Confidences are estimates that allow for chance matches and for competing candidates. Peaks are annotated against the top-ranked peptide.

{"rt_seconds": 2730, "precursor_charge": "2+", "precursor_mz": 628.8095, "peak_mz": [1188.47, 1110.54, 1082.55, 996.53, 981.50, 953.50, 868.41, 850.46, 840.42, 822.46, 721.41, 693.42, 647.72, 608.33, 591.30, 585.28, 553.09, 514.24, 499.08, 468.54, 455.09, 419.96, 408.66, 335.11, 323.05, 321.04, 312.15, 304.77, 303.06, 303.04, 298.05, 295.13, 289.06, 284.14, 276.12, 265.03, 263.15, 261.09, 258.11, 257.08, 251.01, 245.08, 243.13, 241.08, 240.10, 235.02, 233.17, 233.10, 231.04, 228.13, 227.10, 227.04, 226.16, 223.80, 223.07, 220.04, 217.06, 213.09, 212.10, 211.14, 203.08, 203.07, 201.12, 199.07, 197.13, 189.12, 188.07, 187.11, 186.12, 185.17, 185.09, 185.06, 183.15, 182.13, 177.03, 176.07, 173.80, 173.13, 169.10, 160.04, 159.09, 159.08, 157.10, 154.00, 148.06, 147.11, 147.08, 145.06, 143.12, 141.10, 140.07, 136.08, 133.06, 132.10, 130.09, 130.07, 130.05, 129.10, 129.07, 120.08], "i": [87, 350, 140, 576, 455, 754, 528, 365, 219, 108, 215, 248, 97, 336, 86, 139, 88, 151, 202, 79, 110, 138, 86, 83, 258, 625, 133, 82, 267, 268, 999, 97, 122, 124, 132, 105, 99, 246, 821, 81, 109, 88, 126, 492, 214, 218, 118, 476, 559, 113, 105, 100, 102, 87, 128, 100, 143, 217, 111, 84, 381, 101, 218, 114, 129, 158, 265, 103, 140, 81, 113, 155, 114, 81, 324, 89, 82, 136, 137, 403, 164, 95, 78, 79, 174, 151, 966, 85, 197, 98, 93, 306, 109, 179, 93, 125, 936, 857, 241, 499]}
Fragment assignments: y1-H2O (129.07), y1-NH3 (130.05), y1 (147.08), imm(W) (159.09), a2 (233.10), y2-H2O (258.11), b2 (261.09), y2 (276.12), b5-H2O²⁺ (284.14), b4 (514.24), b5 (585.28), internal PRAPW (608.33), internal PRAPWI (721.41), a7 (840.42), b7 (868.41), a8 (953.50), b8 (981.50), y8 (996.53), a9 (1082.55), b9 (1110.54)
Proposed peptide: MEPRAPWIEQ [very strong]
Modifications: none | Formula: C56H85N15O16S | Monoisotopic mass: 1255.6019 Da | Matched intensity: 35% | Source protein: HLA class I histocompatibility antigen, A alpha chain (HLA-A, P04439) | Location: 69-78 | Precursor neutral mass: 1255.604 Da | Peptide ends: one end was not made by the enzyme

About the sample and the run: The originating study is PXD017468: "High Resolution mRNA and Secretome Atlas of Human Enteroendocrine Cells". The sample derives from Homo sapiens. Sample conditions: material: organoid conditioned medium; treatment: forskolin; dose: 10 µM; time: 24 h secretion after 5 days differentiation; extract: 10 kDa filtrate, endogenous peptides. The proteins were cleaved with trypsin. Acquisition: HCD on Q Exactive HF.